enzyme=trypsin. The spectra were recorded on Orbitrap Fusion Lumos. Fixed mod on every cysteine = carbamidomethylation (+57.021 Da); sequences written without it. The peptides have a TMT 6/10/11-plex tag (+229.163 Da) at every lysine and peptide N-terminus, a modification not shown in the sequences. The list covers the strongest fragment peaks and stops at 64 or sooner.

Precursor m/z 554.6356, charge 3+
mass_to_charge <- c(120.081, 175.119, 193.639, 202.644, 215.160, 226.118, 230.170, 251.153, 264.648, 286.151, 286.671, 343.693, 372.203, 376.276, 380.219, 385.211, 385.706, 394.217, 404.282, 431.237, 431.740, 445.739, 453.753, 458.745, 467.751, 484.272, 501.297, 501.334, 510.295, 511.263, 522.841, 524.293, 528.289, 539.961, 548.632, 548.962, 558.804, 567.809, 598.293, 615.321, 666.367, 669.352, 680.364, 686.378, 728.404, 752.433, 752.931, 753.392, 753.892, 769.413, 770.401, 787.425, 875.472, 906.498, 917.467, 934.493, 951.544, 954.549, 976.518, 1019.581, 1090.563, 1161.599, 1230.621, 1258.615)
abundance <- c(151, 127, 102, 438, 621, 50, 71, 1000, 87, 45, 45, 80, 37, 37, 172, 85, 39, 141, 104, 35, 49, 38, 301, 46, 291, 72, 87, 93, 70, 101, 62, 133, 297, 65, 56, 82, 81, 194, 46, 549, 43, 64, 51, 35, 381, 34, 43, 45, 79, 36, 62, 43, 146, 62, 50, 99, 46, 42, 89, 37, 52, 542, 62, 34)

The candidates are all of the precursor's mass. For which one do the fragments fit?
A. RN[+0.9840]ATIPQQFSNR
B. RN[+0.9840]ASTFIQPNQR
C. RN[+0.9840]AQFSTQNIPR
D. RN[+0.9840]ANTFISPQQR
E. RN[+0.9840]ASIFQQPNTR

The answer is D. Matched b and y fragment ions: 7 for A, 8 for B, 10 for C, 23 for D and 9 for E.

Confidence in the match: 99%
Peak annotations: 251.15 = b2²⁺, 615.32 = y5, 1161.60 = y10, 728.40 = y6, 528.29 = y4, 467.75 = b6²⁺, 567.81 = b8²⁺, 120.08 = imm F, 875.47 = y7, 394.22 = b5²⁺, 524.29 = b7²⁺, 175.12 = y1, 193.64 = b1²⁺, 511.26 = y4-NH3, 934.49 = b6, 976.52 = y8, 264.65 = y4²⁺, 501.30 = b2, 385.21 = b5-H2O²⁺, 548.96 = prec-NH3³⁺, 558.80 = b8-H2O²⁺, 343.69 = b4²⁺, 484.27 = b2-NH3, 230.17 = tag ion, 669.35 = b4-NH3, 906.50 = a6, 770.40 = b5-NH3, 548.63 = prec-H2O³⁺, 1090.56 = y9, 680.36 = b10²⁺, 226.12 = internal PQ, 917.47 = b6-NH3, 598.29 = y5-NH3, 458.75 = b6-H2O²⁺, 286.67 = b3²⁺, 286.15 = y2-NH3, 787.43 = b5, 385.71 = b5-NH3²⁺, 769.41 = b5-H2O, 686.38 = b4, 431.24 = y3, 1258.62 = y11-H2O